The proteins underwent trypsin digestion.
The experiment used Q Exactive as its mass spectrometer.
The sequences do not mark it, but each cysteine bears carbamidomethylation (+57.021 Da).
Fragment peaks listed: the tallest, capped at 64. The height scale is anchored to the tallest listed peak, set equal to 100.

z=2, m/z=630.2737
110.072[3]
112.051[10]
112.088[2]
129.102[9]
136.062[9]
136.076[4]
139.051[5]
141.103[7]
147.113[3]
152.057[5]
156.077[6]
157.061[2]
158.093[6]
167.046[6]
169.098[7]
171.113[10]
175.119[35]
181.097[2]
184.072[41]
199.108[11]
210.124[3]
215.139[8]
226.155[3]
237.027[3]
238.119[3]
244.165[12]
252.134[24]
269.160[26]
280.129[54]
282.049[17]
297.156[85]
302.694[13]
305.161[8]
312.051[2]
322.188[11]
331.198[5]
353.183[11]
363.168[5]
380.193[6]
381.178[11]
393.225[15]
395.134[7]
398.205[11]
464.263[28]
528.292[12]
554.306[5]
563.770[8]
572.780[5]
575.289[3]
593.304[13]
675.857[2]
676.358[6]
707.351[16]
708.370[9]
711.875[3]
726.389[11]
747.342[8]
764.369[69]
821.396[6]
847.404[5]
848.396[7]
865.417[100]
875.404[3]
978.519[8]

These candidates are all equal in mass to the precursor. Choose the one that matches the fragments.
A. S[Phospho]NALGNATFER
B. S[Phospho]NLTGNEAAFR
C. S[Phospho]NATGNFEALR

The answer is B, S[Phospho]NLTGNEAAFR.

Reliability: confident, 99%
Ion assignments:
y8	865.417
y5^2	297.156
y7	764.369
b2-H3PO4	184.072
y1	175.119
y4	464.263
b2	282.049
y6	707.351
y3	393.225
y5	593.304
b4-H3PO4	398.205
y2	322.188
y2-NH3	305.161
internal LT	215.139
y7-NH3	747.342
y8-NH3	848.396
b3	395.134
y1-NH3	158.093
y8-H2O	847.404
y5-H2O	575.289
imm. R-NH3	112.088